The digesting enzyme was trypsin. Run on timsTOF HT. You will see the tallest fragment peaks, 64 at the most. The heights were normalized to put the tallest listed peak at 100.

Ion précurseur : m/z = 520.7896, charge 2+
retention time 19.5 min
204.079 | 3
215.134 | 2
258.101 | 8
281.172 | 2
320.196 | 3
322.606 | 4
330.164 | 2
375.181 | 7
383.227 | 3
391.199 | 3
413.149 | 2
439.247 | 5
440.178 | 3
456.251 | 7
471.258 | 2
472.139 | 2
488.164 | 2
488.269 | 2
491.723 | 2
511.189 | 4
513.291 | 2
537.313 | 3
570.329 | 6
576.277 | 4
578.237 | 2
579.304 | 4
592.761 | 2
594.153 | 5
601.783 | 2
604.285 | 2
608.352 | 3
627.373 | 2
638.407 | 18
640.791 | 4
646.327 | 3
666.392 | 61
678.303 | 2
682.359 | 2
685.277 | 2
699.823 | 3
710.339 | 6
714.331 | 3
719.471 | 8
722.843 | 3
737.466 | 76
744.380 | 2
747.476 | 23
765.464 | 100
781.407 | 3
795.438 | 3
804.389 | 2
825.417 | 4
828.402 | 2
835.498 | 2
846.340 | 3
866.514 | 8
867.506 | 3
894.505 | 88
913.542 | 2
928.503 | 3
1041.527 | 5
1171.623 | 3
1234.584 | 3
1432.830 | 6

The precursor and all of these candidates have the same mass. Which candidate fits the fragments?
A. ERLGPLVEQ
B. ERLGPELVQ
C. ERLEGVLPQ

Option A. Tally of matched b and y ions: 7 for A, 5 for B and 1 for C.

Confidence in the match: fairly high, 90%
Peak assignments: y3 at 375.181, b7++ at 383.227, b8-NH3++ at 439.247, b4 at 456.251, y4 at 488.269, b6 at 666.392, a7 at 737.466, b7 at 765.464, b8 at 894.505